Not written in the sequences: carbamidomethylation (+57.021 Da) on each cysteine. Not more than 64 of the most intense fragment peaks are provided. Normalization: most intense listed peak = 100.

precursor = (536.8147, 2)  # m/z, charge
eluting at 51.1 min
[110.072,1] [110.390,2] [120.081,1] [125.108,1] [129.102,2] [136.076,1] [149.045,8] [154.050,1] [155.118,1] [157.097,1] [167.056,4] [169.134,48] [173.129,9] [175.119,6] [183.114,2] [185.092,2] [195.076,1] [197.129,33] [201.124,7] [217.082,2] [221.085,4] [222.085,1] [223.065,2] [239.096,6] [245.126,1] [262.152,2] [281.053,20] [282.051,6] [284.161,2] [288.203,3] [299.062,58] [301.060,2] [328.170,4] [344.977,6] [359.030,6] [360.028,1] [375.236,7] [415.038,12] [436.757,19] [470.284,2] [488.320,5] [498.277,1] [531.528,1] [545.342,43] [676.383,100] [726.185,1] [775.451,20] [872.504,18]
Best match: LSPVMGLLSR, probability 0.99
Mods: none; Molecular formula: C47H85N13O13S; Theoretical neutral mass: 1071.6111 Da; Error: +3.5 ppm; Explained intensity: 68%; Backbone bonds with an ion: 8 of 9; From protein: Protein phosphatase 1 regulatory subunit 15A (PPP1R15A, O75807); Protein positions: 22-31; Precursor neutral mass: 1071.615 Da; Stretches of unproven order: L1-S2
Peak labels: 157.097 (internal SP-CO) | 169.134 (internal PV-CO) | 173.129 (a2) | 175.119 (y1) | 183.114 (b2-H2O) | 185.092 (internal SP) | 197.129 (internal PV) | 201.124 (b2) | 245.126 (y2-NH3) | 262.152 (y2) | 284.161 (internal SPV) | 328.170 (internal PVM) | 375.236 (y3) | 436.757 (y8++) | 488.320 (y4) | 498.277 (internal PVMGL) | 545.342 (y5) | 676.383 (y6) | 775.451 (y7) | 872.504 (y8)

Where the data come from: The sample was obtained from Homo sapiens. Peptides were fragmented with HCD.